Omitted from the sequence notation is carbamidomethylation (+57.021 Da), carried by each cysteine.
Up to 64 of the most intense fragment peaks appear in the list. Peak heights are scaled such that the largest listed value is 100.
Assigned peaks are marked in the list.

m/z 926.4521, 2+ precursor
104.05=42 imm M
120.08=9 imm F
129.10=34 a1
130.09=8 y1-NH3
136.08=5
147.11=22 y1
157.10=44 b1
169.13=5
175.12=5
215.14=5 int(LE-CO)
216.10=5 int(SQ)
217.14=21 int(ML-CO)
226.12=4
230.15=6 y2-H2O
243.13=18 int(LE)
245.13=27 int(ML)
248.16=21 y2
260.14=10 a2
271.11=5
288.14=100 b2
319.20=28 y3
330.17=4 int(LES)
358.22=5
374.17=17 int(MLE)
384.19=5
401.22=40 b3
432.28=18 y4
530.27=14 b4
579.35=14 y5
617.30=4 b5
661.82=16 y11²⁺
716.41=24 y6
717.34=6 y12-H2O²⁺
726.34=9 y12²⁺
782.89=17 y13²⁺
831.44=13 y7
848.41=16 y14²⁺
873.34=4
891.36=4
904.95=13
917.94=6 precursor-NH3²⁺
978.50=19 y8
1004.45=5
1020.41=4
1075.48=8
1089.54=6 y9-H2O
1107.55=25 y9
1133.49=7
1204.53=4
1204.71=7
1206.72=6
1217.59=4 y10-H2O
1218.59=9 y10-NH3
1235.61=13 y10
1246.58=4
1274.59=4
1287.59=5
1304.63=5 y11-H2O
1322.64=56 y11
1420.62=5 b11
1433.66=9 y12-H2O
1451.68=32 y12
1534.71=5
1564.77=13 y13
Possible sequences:
- (carb)-LMLESQEFDHFLATK, probability 99%
Error: +1.3 ppm
Explained intensity: 87%
Bonds covered: 14 of 14
From protein: 2-oxoadipate dehydrogenase complex component E1 (DHTKD1, Q96HY7)
Residues: 169-183
Observed mass: 1850.890 Da
Residues the ladder does not order: none

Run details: The sample was prepared from Homo sapiens. The protease used was trypsin. Fragmented using HCD.